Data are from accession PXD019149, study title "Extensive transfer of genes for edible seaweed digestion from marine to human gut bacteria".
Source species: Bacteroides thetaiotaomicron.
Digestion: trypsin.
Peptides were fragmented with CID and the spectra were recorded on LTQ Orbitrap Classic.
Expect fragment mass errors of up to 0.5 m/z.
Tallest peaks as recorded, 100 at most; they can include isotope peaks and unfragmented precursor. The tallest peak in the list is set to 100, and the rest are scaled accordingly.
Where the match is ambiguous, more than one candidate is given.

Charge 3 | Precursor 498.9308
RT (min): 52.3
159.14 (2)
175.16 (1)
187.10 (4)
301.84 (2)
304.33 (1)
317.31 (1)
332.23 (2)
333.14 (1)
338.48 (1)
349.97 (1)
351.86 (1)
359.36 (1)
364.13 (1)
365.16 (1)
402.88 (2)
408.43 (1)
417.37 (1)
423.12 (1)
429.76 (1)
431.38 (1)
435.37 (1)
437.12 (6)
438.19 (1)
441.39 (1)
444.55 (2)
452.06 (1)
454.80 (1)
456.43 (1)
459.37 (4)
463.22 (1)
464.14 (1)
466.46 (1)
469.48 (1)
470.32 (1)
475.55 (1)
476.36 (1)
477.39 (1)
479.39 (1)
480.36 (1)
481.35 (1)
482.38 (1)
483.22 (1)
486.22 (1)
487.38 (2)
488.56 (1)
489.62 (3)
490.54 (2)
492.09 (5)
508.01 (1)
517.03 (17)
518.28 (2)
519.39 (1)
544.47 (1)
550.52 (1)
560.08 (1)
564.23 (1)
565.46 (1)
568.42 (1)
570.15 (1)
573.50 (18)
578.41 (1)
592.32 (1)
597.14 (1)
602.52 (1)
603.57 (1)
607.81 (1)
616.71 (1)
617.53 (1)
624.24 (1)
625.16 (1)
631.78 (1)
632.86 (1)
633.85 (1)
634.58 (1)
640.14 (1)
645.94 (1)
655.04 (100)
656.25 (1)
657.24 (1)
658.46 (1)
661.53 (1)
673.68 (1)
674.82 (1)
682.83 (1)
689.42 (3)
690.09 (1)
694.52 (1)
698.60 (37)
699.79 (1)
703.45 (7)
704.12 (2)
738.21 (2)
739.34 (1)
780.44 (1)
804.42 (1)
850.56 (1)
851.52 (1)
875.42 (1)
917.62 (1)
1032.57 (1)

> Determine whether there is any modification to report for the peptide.
The answer is no.

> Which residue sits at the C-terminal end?
Arginine [R].

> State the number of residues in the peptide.
It has 13 residues.

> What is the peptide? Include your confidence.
{"VSYLDISDGKLER": 0.99}

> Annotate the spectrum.
* 402.88 = y7++
* 459.37 = y8++
* 517.03 = y9++
* 573.50 = y10++
* 655.04 = y11++
* 437.12 = y11+++
* 698.60 = y12++
* 187.10 = b2
* 689.42 = y12-H2O++
* 159.14 = a2